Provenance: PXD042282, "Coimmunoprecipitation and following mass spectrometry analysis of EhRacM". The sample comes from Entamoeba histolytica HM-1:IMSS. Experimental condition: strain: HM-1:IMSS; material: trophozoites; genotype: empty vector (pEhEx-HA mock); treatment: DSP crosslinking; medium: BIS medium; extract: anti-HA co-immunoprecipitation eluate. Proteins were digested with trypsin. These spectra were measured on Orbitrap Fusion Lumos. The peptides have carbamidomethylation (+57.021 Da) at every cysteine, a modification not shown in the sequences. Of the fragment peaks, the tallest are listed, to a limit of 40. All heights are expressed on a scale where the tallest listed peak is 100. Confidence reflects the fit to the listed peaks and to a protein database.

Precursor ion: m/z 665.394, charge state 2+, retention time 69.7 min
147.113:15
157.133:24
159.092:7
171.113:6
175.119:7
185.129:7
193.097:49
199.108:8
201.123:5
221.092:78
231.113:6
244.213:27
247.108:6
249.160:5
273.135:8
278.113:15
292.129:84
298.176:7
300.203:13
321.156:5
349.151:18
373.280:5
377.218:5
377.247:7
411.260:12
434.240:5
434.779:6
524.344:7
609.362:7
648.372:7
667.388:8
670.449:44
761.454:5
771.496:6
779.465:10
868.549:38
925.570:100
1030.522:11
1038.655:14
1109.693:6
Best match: GYAIGPTPSLLIK
How sure: 0.99
Competing matches: none found
Elemental formula: C63H104N14O17
Theoretical neutral mass: 1328.7704 Da
Explained intensity: 76%
Bond coverage: 8 of 12
Protein match: Coatomer subunit delta (EHI_126990, A0A8U0WP69)
Observed mass: 1328.773 Da
Order not shown by the fragments: G1-Y2, P8-L10
Assigned peaks:
147.113:15 <y1>
157.133:24 <internal AI-CO>
159.092:7 <?>
171.113:6 <internal IG>
175.119:7 <?>
185.129:7 <internal AI>
193.097:49 <a2>
199.108:8 <internal PT>
201.123:5 <internal SL>
221.092:78 <b2>
231.113:6 <?>
244.213:27 <?>
247.108:6 <?>
249.160:5 <?>
273.135:8 <?>
278.113:15 <?>
292.129:84 <b3>
298.176:7 <internal PSL>
300.203:13 <?>
321.156:5 <?>
349.151:18 <?>
373.280:5 <y3>
377.218:5 <?>
377.247:7 <y7-H2O^2>
411.260:12 <internal PSLL>
434.240:5 <?>
434.779:6 <y8^2>
524.344:7 <internal PSLLI>
609.362:7 <internal PTPSLL>
648.372:7 <?>
667.388:8 <?>
670.449:44 <y6>
761.454:5 <?>
771.496:6 <y7>
779.465:10 <?>
868.549:38 <y8>
925.570:100 <y9>
1030.522:11 <?>
1038.655:14 <y10>
1109.693:6 <y11>